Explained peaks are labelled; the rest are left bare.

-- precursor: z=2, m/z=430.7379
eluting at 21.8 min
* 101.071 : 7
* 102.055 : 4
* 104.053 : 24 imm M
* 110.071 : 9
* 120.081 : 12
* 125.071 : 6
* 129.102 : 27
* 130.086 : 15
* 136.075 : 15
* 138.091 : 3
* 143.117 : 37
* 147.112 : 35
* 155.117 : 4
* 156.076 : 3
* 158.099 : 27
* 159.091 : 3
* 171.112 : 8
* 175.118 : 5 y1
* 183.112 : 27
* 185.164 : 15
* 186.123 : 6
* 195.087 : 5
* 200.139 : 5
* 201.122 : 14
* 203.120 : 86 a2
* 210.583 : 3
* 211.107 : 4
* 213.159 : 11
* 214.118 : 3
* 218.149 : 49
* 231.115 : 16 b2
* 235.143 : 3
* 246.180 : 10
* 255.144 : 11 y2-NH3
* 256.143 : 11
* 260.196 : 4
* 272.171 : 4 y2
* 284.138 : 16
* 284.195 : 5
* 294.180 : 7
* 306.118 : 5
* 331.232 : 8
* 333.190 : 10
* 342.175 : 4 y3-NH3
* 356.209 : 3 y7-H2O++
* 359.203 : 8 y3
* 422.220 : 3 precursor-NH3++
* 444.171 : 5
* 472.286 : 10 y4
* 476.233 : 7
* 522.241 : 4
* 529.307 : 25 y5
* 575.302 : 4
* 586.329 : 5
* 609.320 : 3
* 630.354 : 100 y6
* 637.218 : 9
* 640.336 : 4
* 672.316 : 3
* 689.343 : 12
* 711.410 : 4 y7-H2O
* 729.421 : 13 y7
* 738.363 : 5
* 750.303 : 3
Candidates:
  MVTGLSPR (prob. 0.99)
Mods: none
Molecular formula: C36H65N11O11S
Cleavages seen: 7 of 7
Precursor neutral mass: 859.461 Da
Order not shown by the fragments: none

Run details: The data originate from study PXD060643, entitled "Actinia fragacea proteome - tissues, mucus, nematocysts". Origin (species): Actinia fragacea. Conditions of this sample: extract: SDT buffer protein extract, trypsin digest. Enzyme used for proteolysis: trypsin. Tandem mass spectra were obtained on Q Exactive HF.